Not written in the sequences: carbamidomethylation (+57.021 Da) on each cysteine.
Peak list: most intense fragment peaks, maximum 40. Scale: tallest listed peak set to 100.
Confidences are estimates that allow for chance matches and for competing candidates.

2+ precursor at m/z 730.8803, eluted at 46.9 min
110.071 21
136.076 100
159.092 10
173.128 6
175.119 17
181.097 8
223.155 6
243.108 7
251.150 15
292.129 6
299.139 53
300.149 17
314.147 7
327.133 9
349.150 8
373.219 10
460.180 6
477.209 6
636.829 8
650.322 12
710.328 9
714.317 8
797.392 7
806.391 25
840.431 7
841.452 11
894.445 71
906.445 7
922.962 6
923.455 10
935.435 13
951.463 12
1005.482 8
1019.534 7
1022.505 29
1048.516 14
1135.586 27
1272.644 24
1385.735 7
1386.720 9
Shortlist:
- ADLLLEPFSHYR (fairly high)
Elemental formula: C68H101N17O19
Precursor error: +0.1 ppm
Matched intensity: 30%
Bonds covered: 4 of 11
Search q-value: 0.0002
Protein: Myosin heavy chain 14 (MYH14, A0AAA9S4Q7)
Protein positions: 412-423
Organism: Bos taurus
Observed mass: 1459.746 Da
Order not shown by the fragments: A1-L4, P7-Y11
Peak identities:
  175.119 y1
  806.391 y6
  935.435 y7
  1048.516 y8
  110.071 Imm-H
  136.076 Imm-Y

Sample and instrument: Origin (species): Bos taurus. Conditions of this sample: strain: Holstein; material: rumen epithelium. Protein cleavage by trypsin. Setup: Q Exactive HF, HCD.